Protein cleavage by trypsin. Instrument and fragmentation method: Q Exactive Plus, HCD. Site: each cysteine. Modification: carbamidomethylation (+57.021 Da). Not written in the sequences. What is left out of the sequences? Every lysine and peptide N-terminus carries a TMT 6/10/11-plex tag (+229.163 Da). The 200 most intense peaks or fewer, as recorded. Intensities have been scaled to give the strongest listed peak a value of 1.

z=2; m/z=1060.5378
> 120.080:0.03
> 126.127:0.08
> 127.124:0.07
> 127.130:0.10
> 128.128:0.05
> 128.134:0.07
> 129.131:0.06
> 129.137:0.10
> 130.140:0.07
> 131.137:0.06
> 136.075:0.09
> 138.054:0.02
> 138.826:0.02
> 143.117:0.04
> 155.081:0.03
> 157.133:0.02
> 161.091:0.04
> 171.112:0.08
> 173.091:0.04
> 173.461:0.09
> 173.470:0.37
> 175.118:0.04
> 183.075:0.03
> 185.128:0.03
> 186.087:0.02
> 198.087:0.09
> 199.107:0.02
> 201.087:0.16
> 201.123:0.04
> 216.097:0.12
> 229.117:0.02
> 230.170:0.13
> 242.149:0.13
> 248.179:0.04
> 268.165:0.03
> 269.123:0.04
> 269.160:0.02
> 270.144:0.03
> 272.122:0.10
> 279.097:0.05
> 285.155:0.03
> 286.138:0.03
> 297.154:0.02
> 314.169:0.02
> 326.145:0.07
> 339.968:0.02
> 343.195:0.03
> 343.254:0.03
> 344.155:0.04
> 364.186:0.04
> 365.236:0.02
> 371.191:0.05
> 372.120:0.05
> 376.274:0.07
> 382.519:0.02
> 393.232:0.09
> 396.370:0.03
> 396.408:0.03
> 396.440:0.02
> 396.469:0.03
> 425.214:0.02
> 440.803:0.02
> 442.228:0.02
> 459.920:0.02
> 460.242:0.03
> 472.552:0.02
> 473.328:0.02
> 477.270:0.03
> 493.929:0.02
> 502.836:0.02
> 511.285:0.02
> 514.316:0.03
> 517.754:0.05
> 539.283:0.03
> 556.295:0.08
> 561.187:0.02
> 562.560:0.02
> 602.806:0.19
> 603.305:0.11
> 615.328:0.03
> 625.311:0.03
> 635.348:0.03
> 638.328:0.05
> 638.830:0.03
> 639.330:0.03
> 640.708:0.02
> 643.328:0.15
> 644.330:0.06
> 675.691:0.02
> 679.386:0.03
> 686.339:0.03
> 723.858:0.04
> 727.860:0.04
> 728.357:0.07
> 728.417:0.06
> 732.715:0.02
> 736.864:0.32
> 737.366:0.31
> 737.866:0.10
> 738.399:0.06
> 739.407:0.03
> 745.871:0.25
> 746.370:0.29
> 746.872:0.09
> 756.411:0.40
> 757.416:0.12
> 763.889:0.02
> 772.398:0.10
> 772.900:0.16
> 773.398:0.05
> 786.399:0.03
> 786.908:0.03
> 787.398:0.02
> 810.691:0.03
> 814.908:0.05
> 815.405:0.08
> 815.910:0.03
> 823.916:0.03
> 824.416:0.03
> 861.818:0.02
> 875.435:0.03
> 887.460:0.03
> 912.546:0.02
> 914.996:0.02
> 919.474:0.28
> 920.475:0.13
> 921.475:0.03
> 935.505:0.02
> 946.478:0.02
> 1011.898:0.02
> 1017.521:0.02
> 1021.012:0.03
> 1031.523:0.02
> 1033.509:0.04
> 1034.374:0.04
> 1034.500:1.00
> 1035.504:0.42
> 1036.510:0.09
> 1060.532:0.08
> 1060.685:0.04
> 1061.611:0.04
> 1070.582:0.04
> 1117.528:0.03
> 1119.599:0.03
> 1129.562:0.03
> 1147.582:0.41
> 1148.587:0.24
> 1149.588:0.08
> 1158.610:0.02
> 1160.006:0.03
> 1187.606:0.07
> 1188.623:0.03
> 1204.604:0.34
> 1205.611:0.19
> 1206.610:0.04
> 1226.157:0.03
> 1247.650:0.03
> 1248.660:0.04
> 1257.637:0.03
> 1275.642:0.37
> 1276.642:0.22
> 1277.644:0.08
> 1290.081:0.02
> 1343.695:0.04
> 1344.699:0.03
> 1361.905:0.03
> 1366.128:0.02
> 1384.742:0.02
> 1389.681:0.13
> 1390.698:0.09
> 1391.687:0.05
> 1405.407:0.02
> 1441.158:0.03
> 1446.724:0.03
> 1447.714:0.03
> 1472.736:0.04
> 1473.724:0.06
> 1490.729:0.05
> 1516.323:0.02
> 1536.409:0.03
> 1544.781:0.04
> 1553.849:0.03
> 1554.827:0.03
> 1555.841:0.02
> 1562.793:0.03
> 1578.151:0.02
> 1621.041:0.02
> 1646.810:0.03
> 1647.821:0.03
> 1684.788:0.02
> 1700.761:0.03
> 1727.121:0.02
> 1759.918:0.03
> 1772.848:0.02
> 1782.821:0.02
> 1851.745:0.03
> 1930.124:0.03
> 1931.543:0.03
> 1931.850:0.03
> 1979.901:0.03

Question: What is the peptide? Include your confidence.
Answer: YYSIYDLGANTVGLAEAA
Reliability: 0.99

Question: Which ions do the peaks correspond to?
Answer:
| m/z | ion |
|---|---|
| 126.127 | reporter ion |
| 127.124 | reporter ion |
| 127.130 | reporter ion |
| 128.128 | reporter ion |
| 128.134 | reporter ion |
| 129.131 | reporter ion |
| 129.137 | reporter ion |
| 130.140 | reporter ion |
| 131.137 | reporter ion |
| 136.075 | Imm-Y |
| 143.117 | internal LG-CO |
| 157.133 | internal LA-CO |
| 161.091 | y_2 |
| 171.112 | internal LG |
| 173.091 | internal AE-CO |
| 183.075 | internal AE-H2O |
| 185.128 | internal LA |
| 186.087 | internal AN |
| 198.087 | internal NT-H2O |
| 201.087 | internal AE |
| 201.123 | internal SI |
| 216.097 | internal NT |
| 229.117 | internal DL |
| 230.170 | intact tag |
| 242.149 | internal LGA |
| 272.122 | y_3-H2O |
| 279.097 | internal YD |
| 286.138 | internal DLG |
| 314.169 | internal LAE |
| 344.155 | internal GANT |
| 364.186 | internal YSI |
| 365.236 | a_1 |
| 371.191 | internal GLAE |
| 393.232 | b_1 |
| 556.295 | b_2 |
| 615.328 | a_3 |
| 625.311 | b_3-H2O |
| 643.328 | b_3 |
| 644.330 | b_3 isotope |
| 728.417 | a_4 |
| 738.399 | b_4-H2O |
| 739.407 | b_4-H2O isotope |
| 756.411 | b_4 |
| 757.416 | b_4 isotope |
| 919.474 | b_5 |
| 920.475 | b_5 isotope |
| 921.475 | b_5 2nd isotope |
| 1034.500 | b_6 |
| 1035.504 | b_6 isotope |
| 1036.510 | b_6 2nd isotope |
| 1060.532 | p++ |
| 1147.582 | b_7 |
| 1148.587 | b_7 isotope |
| 1149.588 | b_7 2nd isotope |
| 1204.604 | b_8 |
| 1205.611 | b_8 isotope |
| 1206.610 | b_8 2nd isotope |
| 1247.650 | a_9 |
| 1248.660 | a_9 isotope |
| 1257.637 | b_9-H2O |
| 1275.642 | b_9 |
| 1276.642 | b_9 isotope |
| 1277.644 | b_9 2nd isotope |
| 1389.681 | b_10 |
| 1490.729 | b_11 |
| 1646.810 | b_13 |
| 1647.821 | b_13 isotope |
| 1759.918 | b_14 |